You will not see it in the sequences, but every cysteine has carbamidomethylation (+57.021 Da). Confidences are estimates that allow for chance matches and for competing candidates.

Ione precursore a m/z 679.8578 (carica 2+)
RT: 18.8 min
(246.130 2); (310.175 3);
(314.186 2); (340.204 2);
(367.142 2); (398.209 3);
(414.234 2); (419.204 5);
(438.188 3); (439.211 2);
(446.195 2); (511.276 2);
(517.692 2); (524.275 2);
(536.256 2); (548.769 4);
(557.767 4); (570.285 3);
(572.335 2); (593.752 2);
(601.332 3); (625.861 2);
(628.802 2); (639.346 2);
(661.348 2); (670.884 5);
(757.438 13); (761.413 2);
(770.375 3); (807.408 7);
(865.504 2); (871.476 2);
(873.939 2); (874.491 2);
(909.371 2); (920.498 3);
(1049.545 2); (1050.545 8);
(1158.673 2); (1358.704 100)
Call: RFDQLFLEYK
Chance of being right: 90%
Next best: n/a
Chemical formula: C65H95N15O17 | Precursor error: -1.5 ppm | Bond coverage: 4 of 9 | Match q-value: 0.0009 | Species: Saccharomyces cerevisiae | Order taken from the database: R1-D3, Q4-F6, Y9-K10
Explained peaks:
- 310.175: y2
- 419.204: b3
- 439.211: y3
- 807.408: b6
- 920.498: b7
- 1049.545: b8
- 1358.704: precursor

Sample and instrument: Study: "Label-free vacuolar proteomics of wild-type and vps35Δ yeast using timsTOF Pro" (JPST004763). Material from Saccharomyces cerevisiae was analysed. Sample conditions: strain: BY4741; material: isolated vacuoles; genotype: vps35 deletion; time: stationary phase. Proteins were proteolysed with trypsin. Data were collected on timsTOF Pro.